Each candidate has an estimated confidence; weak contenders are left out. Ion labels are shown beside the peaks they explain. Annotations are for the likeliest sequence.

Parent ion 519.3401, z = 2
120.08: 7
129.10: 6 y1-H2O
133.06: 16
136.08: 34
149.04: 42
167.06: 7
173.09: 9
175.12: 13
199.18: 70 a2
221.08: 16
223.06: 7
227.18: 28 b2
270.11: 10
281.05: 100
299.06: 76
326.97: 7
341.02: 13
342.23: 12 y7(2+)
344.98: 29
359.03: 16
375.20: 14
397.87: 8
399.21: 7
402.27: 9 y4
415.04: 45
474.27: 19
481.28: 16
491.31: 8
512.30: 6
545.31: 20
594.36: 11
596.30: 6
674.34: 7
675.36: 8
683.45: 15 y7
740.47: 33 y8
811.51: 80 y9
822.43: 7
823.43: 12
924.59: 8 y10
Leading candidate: LLAGPALAIAK
Conf.: 0.99
Could also be: none close
Error: +1.1 ppm
Backbone bonds with an ion: 5 of 10
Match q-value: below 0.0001
Taxon: Mycobacterium tuberculosis
Observed mass: 1036.666 Da
Residues whose order the peaks leave open: P5-L7, A8-K11
Likely also present: LLDEVAGDAEAVAER/3 at m/z 519.93, with y1 175.12, y3 375.20, y4 474.27, y5 545.31, y6 674.34

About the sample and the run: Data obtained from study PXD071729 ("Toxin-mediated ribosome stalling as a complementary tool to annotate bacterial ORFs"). Organism(s): Mycobacterium tuberculosis H37Rv. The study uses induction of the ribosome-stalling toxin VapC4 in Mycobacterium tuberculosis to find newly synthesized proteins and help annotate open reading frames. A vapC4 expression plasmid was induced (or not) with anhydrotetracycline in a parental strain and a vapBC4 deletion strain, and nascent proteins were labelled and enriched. Proteolysis: trypsin. Instrument = Orbitrap Eclipse.